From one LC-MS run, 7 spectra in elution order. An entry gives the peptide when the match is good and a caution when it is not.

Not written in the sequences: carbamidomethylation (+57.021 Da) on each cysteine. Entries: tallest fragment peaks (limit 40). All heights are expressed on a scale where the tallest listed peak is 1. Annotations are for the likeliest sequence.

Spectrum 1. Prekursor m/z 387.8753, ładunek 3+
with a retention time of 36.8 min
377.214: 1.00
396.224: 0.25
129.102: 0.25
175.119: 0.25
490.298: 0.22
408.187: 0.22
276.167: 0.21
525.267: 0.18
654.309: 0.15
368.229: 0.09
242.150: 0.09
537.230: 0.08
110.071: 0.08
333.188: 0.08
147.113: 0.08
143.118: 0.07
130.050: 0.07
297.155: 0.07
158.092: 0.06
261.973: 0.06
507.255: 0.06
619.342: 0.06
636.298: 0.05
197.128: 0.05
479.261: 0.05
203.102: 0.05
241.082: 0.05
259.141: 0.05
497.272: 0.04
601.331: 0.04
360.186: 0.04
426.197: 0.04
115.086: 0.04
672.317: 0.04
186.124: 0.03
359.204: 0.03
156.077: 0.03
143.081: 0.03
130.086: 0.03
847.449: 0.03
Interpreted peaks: y1 +R (175.119), y2 +T (276.167), y3 +T (377.214), y4 +I (490.298), y5 +E (619.342), y7 +VE (847.449), b6 (672.317), y1-17 (158.092), y2-17 (259.141), y3-18 (359.204), y3-17 (360.186), y5-18 (601.331), b3-18 (297.155), b4-18 (396.224), b5-18 (525.267), b6-18 (654.309), int(GK) (186.124), int(TT) (203.102)
Match: EGKVEEITTR (prob. 99%)
Chemical formula: C48H84N14O19
Precursor error: +0.3 ppm
Intensity explained: 63%

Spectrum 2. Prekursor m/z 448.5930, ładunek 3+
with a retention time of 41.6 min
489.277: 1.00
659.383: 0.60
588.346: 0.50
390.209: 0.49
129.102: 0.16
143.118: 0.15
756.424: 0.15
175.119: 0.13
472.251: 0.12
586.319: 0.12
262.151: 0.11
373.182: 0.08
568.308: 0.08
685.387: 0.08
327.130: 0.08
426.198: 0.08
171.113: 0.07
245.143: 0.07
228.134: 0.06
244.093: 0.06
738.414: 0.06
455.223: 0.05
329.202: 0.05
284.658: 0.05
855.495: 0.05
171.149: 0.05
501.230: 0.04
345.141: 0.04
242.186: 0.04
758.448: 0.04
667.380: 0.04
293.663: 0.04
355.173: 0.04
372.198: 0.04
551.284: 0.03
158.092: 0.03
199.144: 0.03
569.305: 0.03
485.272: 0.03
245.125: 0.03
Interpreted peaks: y1 +R (175.119), y2 +S (262.151), y3 +Q (390.209), y4 +V (489.277), y4^2+ (245.143), y5 +V (588.346), y6 +A (659.383), y7 +V (758.448), b2 +LK (242.186), b4 +NE (485.272), b5 +T (586.319), b5^2+ (293.663), b6 +V (685.387), b7 +A (756.424), b8 +V (855.495), y1-17 (158.092), y2-17 (245.125), y3-18 (372.198), y3-17 (373.182), y4-17 (472.251), b5-18 (568.308), b5-18^2+ (284.658), b6-18 (667.380), b7-18 (738.414), int(VA-28) (143.118), int(VA) (171.113), int(VV-28) (171.149), int(VV) (199.144), int(VQ) (228.134), int(NE) (244.093), int(NET-18) (327.130), int(NET) (345.141)
Match: LKNETVAVVQSR (prob. 98%)
Chemical formula: C57H102N18O19
Precursor error: +0.2 ppm
Intensity explained: 90%

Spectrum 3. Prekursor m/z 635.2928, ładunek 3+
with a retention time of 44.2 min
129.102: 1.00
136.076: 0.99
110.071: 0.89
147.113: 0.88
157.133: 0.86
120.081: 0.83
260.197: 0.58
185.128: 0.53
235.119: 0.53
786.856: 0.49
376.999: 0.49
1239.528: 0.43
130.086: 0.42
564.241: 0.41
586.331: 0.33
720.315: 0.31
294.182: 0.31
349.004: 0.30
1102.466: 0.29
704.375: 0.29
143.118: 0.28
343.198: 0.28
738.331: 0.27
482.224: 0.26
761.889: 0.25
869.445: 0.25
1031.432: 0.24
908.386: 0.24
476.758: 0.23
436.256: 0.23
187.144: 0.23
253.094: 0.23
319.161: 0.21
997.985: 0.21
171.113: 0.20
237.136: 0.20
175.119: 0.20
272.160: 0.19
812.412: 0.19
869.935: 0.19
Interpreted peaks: y1 +K (147.113), y3 +GD (319.161), y4 +Y (482.224), y8 (1031.432), y9 +A (1102.466), y10 +H (1239.528), y12^2+ +HV (738.331), y13^2+ +P (786.856), b2 +AL (185.128), y1-18 (129.102), y1-17 (130.086), a2 (157.133), int(PH) (235.119), int(HV) (237.136), imm(H) (110.071), imm(Y) (136.076)
Match: ALM[+15.9949]PHVHAYEEQYGDK (prob. 99%)
Chemical formula: C84H122N22O27S
Precursor error: -0.3 ppm
Intensity explained: 54%

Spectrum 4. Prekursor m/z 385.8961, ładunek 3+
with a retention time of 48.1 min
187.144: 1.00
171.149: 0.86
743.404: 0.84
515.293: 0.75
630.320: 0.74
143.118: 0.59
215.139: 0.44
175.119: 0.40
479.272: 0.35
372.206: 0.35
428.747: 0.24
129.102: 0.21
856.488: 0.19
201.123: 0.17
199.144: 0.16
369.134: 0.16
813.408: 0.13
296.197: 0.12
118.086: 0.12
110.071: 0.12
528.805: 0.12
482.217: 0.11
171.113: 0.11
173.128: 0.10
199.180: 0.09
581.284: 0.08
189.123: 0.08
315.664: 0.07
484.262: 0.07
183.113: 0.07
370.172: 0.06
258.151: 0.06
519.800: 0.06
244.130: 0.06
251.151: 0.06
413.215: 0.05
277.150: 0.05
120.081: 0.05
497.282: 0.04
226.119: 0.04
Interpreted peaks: y1 +R (175.119), y4 +KPD (515.293), y4^2+ (258.151), y5 +D (630.320), y5^2+ (315.664), y6 +L (743.404), y6^2+ (372.206), y7 +L (856.488), y7^2+ (428.747), y8^2+ +T (479.272), y9^2+ +V (528.805), b2 +VV (199.144), y3-17 (370.172), y4-18 (497.282), y9-18^2+ (519.800), a2 (171.149), int(VT-28) (173.128), int(VT-18) (183.113), int(TL-28) (187.144), int(VT) (201.123), int(TL) (215.139), int(DK) (244.130)
Match: VVTLLDKPDR (prob. 99%)
Chemical formula: C51H90N14O16
Precursor error: +0.5 ppm
Intensity explained: 76%

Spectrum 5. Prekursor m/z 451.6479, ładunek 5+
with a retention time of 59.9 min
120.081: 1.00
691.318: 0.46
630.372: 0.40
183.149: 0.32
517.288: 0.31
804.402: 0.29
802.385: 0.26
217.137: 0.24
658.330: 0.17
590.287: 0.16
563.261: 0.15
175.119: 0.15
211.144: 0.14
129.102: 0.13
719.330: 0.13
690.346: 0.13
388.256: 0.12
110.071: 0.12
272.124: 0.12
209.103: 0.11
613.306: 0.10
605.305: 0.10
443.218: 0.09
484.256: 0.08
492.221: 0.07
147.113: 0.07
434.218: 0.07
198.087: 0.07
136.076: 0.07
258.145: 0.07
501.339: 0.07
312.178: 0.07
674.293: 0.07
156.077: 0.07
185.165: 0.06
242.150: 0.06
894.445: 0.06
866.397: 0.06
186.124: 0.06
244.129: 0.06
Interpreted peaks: y1 +K (147.113), y3 +LQ (388.256), y4 +L (501.339), b2 +AH (209.103), b12^2+ (613.306), b14^2+ +PG (690.346), y1-18 (129.102), y2-17 (258.145), int(GIA) (242.150), imm(H) (110.071), imm(F) (120.081)
Match: AHASTEGIAHHLPGVAGFLLQK (prob. 90%)
Chemical formula: C102H160N30O28
Precursor error: +0.6 ppm
Intensity explained: 31%
Further peaks fit a co-eluting peptide: VNVQHEDIFEFMHR [z=4] - y1 (175.119), y2 (312.178), y3 (443.218), y4 (590.287), y5 (719.330), y6 (866.397)

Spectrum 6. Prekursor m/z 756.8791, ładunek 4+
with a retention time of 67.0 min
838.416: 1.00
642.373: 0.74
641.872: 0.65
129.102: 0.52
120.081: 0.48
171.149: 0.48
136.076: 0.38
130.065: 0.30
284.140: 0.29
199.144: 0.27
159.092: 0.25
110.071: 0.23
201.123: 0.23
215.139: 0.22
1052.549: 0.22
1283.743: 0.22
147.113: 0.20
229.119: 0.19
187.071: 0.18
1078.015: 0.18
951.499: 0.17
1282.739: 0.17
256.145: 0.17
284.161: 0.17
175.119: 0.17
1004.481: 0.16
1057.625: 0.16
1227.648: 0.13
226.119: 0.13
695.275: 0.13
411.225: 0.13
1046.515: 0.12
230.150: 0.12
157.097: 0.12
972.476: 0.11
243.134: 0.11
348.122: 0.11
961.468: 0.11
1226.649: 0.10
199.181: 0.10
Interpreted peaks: y1 +R (175.119), y8 (838.416), y9 +I (951.499), y10 +T (1052.549), y19^2+ (1004.481), y20^2+ +F (1078.015), b2 +VV (199.144), y19-64^2+ (972.476), a2 (171.149), int(PVS) (284.161), imm(H) (110.071), imm(F) (120.081), imm(W) (159.092)
Match: VVSTLSPWFSGM[+15.9949]ELGDIHTIPVSHGEGR (prob. 90%)
Chemical formula: C134H206N36O42S
Precursor error: +2.0 ppm
Intensity explained: 39%

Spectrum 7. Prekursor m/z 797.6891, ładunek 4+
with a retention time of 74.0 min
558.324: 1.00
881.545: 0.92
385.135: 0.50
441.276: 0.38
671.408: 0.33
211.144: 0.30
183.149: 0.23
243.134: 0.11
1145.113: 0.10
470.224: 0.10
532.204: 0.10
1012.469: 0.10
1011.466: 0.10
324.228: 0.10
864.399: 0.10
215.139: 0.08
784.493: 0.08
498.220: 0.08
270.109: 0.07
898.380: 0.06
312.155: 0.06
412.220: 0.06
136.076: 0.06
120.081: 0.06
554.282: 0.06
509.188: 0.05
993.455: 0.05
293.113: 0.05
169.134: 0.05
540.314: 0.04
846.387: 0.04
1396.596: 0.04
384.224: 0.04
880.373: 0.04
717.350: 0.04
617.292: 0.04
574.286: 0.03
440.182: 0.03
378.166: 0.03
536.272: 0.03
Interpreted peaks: y20^2+ (1145.113), imm(Y) (136.076)
Match: IVPVDVYIPGCPPRPESLVYGLLQLQHK (prob. 60%); none of these (prob. 40%)
Further peaks fit a co-eluting peptide: ELLSEYEFPGDDIPIIPGSGLK [z=3] - b2 (243.134), y6 (558.324), y7 (671.408), y8 (784.493), b7 (864.399), y9 (881.545), b8 (1011.466)

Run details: Digestion enzyme: trypsin. Acquired on Orbitrap Exploris 480 with HCD.